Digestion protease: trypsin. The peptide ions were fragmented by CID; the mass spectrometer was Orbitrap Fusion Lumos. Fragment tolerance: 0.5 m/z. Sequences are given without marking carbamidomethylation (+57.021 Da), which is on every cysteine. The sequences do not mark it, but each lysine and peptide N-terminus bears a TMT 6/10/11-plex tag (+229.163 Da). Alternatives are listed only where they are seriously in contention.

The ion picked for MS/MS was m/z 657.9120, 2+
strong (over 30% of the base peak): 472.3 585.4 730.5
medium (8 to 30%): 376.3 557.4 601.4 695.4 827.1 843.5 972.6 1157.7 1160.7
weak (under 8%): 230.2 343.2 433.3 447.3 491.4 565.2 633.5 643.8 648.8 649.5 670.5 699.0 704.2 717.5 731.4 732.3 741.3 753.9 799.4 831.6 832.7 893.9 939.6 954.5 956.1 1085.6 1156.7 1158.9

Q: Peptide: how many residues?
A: Residues: 7.

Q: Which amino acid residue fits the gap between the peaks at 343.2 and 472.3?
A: The spacing of 129.1 matches glutamate (E), whose residue mass is 129.0.

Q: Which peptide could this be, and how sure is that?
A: LEIPWAK [99%]

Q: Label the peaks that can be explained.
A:
m/z 376.3: y(1)
m/z 447.3: y(2)
m/z 633.5: y(3)
m/z 730.5: y(4)
m/z 843.5: y(5)
m/z 972.6: y(6)
m/z 343.2: b(1)
m/z 472.3: b(2)
m/z 585.4: b(3)
m/z 939.6: b(6)
m/z 954.5: y(6)-18
m/z 557.4: a(3)
m/z 731.4: y(4) 13C

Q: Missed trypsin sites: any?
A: Count: 0.